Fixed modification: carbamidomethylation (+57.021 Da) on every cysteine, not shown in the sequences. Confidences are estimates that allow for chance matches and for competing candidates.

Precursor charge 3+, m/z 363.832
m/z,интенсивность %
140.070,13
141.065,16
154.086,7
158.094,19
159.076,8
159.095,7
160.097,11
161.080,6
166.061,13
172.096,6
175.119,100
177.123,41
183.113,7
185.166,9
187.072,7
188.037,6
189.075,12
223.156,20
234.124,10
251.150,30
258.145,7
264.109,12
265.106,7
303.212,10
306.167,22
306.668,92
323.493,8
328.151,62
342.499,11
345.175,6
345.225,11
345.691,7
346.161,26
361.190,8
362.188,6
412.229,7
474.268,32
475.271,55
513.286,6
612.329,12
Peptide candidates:
- GM(+15.99)ACEIHQK [0.60]
- none of these [0.40]
Neutral mass: 1088.474 Da
Annotation:
b2-CH4SO 141.065
parent-CH4SO+++ 342.499
y2-NH3 258.145
y3 412.229

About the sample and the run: Taxon: Mus musculus. The study asks how loss of the intracellular protein disulphide isomerase ERp5 (Pdia6) affects platelet ER stress and secretion, using mice with a platelet-specific ERp5 knockout (Pf4Cre+/ERp5fl/fl) and wild-type controls. Platelet lysates and thrombin-activated releasates were profiled by label-free proteomics. The enzyme used for digestion was trypsin. Data were collected with HCD fragmentation on Q Exactive HF.